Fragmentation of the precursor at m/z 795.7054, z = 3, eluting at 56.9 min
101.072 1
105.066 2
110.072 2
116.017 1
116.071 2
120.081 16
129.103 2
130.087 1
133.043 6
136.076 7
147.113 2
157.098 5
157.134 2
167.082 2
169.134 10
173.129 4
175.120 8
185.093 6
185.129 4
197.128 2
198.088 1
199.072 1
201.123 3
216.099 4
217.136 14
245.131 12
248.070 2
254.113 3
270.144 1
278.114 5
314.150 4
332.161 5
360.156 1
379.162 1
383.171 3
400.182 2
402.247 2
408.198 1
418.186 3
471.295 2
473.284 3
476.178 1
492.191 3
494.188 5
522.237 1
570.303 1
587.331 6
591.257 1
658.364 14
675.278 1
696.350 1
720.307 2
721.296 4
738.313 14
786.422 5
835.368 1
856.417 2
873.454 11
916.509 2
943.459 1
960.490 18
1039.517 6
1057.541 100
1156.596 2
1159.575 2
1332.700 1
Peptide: LMYNTDPFSC[+57.0215]VPSSQANANLR - confident, 99%
Mods: carbamidomethylation on C10
Calculated mass: 2384.0889 Da
Mass error: +2.3 ppm
Matched intensity: 83%
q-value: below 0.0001
Protein: Uncharacterized protein (HMPREF9195_01478, A0AA87NQQ0)
Precursor neutral mass: 2384.094 Da
Stretches of unproven order: L1-M2, T5-D6, F8-V11, N19-L20
Assignments: 175.120 y1, 402.247 y3, 473.284 y4, 587.331 y5, 658.364 y6, 786.422 y7, 873.454 y8, 960.490 y9, 1057.541 y10, 245.131 b2, 408.198 b3, 522.237 b4, 738.313 b6, 835.368 b7, 570.303 y5-17, 943.459 y9-17, 720.307 b6-18, 217.136 a2, 157.098 int PS-28, 167.082 int PS-18, 169.134 int VP-28, 185.093 int PS, 197.128 int VP, 198.088 int NT-18, 216.099 int NT, 248.070 int SC[+57.0215], 278.114 int YN, 314.150 int PFS-18, 332.161 int PFS, 360.156 int DPF, 379.162 int YNT, 400.182 int PSSQ, 492.191 int PFSC[+57.0215], 494.188 int YNTD, 591.257 int PFSC[+57.0215]V, 101.072 Imm-Q, 120.081 Imm-F, 133.043 Imm-C(cam), 136.076 Imm-Y

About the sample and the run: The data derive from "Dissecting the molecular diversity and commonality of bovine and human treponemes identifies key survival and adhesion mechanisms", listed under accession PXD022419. Conditions of this sample: material: cell pellet. The enzyme used for digestion was trypsin. The peptides were measured on Q Exactive.